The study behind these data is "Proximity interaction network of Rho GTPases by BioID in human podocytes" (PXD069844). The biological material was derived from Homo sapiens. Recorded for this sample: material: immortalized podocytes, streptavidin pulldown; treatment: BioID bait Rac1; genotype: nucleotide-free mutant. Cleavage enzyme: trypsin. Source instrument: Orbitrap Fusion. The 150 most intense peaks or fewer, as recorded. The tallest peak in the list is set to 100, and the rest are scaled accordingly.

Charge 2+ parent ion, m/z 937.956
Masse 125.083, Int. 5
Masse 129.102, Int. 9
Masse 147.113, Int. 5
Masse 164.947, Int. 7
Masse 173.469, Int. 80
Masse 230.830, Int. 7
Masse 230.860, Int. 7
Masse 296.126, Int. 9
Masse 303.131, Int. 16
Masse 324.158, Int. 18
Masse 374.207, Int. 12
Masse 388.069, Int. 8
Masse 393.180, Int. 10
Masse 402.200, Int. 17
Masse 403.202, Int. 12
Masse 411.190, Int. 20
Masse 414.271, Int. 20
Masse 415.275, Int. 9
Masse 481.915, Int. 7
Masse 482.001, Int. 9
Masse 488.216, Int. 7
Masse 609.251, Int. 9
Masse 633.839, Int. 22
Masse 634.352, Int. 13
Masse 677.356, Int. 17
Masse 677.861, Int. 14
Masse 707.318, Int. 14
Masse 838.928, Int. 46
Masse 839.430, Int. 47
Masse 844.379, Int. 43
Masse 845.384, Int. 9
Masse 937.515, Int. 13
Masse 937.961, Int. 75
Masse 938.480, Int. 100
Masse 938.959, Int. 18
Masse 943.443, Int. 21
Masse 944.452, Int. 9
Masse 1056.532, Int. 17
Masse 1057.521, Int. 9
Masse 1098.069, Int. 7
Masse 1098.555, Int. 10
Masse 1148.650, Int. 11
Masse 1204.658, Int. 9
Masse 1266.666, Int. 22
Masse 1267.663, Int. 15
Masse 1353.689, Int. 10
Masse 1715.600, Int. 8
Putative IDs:
1) [Gln->pyro-Glu]-QSPPESPILVHC[Carboxymethyl]SAGVGR (99%)
Chemical formula: C80H127N23O27S
Intensity explained: 50%
Cleavages seen: 9 of 17
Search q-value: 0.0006
Source protein: Receptor-type tyrosine-protein phosphatase eta (PTPRJ, Q12913)
Protein's organism: Homo sapiens
Neutral mass: 1873.897 Da
Peak identities: 296.126 b3 | 324.158 int PPE | 393.180 b4 | 411.190 int SPPE | 609.251 b6 | 633.839 y12(2+) | 677.356 y13(2+) | 677.861 y13(2+) isotope | 707.318 y7 | 838.928 y16(2+) | 839.430 y16(2+) isotope | 844.379 y8 | 845.384 y8 isotope | 937.961 p(2+) | 943.443 y9 | 944.452 y9 isotope | 1056.532 y10 | 1266.666 y12 | 1267.663 y12 isotope | 1353.689 y13